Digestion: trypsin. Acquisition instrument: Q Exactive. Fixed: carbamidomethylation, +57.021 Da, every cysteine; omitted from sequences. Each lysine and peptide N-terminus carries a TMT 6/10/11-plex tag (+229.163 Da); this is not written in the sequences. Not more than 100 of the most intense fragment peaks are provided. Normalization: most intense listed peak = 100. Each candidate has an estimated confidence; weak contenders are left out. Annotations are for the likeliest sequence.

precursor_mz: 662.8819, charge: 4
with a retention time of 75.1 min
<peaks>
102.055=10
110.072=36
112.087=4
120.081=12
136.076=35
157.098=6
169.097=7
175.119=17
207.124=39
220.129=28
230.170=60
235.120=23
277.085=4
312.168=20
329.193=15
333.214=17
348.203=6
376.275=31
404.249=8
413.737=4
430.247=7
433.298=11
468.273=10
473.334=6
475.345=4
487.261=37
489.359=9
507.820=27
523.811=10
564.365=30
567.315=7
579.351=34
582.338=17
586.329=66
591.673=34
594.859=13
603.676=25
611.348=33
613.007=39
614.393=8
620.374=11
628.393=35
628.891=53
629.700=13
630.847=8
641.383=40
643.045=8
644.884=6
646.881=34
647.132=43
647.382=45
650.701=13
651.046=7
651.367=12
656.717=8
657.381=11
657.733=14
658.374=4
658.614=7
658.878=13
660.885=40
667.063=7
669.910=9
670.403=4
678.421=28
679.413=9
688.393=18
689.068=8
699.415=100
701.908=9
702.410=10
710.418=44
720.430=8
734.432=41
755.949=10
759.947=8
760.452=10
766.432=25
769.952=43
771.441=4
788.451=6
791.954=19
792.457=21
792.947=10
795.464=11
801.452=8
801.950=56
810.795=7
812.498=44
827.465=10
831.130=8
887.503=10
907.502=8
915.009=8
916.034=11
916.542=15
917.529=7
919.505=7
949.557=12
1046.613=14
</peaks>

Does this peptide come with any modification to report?
Yes. Reportable: oxidation on M8.

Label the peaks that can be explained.
175.119  y1
329.193  y3
487.261  y5
586.329  y6
699.415  y7
812.498  y8
949.557  y9
1046.613  y10
523.811  y10^2
430.247  b2
657.381  b4
507.820  b5^2
564.365  b6^2
628.393  b7^2
701.908  b8^2
766.432  b9^2
801.950  b10^2
613.007  b12^3
650.701  b13^3
688.393  b14^3
312.168  y3-17
795.464  y8-17
792.947  b10-18^2
646.881  p-64^4
658.374  p-18^4
348.203  int. PHI
102.055  immonium E
110.072  immonium H
112.087  immonium R-17
230.170  intact tag
628.891  b7^2 isotope
647.132  p-64^4 isotope
647.382  p-64^4 2nd isotope
702.410  b8^2 isotope

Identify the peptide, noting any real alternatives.
AEVQKLQM[Oxidation]EAPHIIVGTPGR, 99%

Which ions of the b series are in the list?
b2, b4, b5, b6, b7, b8, b9, b10, b12, b13 and b14.